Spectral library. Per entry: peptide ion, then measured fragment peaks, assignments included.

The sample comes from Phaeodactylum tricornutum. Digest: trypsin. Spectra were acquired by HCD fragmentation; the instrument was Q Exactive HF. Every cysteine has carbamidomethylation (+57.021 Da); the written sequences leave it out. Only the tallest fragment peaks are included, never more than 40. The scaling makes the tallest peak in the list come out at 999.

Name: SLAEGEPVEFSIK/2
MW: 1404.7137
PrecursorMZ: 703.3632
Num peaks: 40
102.055 117 E immonium
120.081 415 F immonium
129.102 200 y(1)-H2O+
130.086 139 y(1)-NH3+
136.076 358
143.118 162
147.113 250 y(1)+
169.134 89 internal PV-CO
171.113 106
173.092 121 internal AE-CO
173.128 999 a(2)+
175.119 185
187.072 105 internal EG
197.129 112 internal PV
201.089 202 internal AE
201.123 659 b(2)+
223.107 102
228.133 79
249.122 97
258.108 115 internal AEG
270.144 68
272.161 154 b(3)+
326.170 173 internal EPV
347.229 115 y(3)+
468.254 76
473.238 98 internal PVEF
485.283 181
494.296 147 y(4)+
542.257 65
613.339 77
618.287 80
623.341 99 y(5)+
726.425 63
783.446 455
819.461 411 y(7)+
863.482 64
882.516 238
1005.518 160 y(9)+
1109.645 130
1134.558 73 y(10)+
Posterior probability: 0.99

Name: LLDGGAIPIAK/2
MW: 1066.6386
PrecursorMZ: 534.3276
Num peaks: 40
110.072 101
120.081 914
129.103 232 y(1)-H2O+
130.065 57
130.086 130 y(1)-NH3+
131.082 58
136.076 124
147.113 205 y(1)+
156.102 76
159.076 76
159.092 127
175.119 115
183.114 85
183.150 146 internal IP-CO
199.181 783 a(2)+
200.139 66 y(2)-H2O+
201.124 978 y(2)-NH3+
211.145 155 internal IP
218.150 305 y(2)+
221.129 68
227.175 126 b(2)+
229.118 170 internal LD
230.077 122 internal DGG
262.140 68
282.181 157 internal AIP
301.115 296 internal DGGA
414.198 74
419.244 71
428.287 999 y(4)+
432.245 67
444.283 167
588.338 101
618.308 68
689.384 127
726.455 100 y(8)+
765.382 59
836.447 80
837.464 94
841.477 165 y(9)+
972.417 59
Posterior probability: 0.99